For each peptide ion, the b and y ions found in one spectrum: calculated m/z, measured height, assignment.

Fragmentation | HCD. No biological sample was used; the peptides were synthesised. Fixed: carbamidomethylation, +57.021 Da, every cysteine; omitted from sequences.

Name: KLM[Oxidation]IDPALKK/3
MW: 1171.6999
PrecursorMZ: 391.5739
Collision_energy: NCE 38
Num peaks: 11
147.113 52 y1
195.114 28 b3++
242.186 84 b2
275.208 100 y2
278.694 40 y5++
388.292 52 y3
389.222 96 b3
459.329 84 y4
502.306 28 b4
556.382 60 y5
617.333 56 b5

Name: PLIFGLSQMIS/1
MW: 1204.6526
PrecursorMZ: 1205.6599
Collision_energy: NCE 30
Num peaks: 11
211.144 100 b2
324.228 72 b3
471.297 26 b4
528.318 65 b5
641.402 41 b6
728.434 26 b7
735.371 13 y7
856.493 36 b8
882.439 16 y8
987.533 36 b9
1100.617 13 b10

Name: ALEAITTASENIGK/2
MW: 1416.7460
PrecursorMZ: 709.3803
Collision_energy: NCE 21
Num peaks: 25
147.113 3 y1
185.128 27 b2
204.134 26 y2
314.171 27 b3
317.218 5 y3
385.208 69 b4
431.261 7 y4
498.292 48 b5
517.280 2 y10++
560.304 8 y5
599.340 18 b6
617.320 16 y12++
647.336 34 y6
673.862 2 y13++
700.388 25 b7
718.373 32 y7
771.425 6 b8
819.421 36 y8
858.457 2 b9
920.468 100 y9
1033.552 25 y10
1101.542 2 b11
1104.589 18 y11
1214.626 9 b12
1233.632 9 y12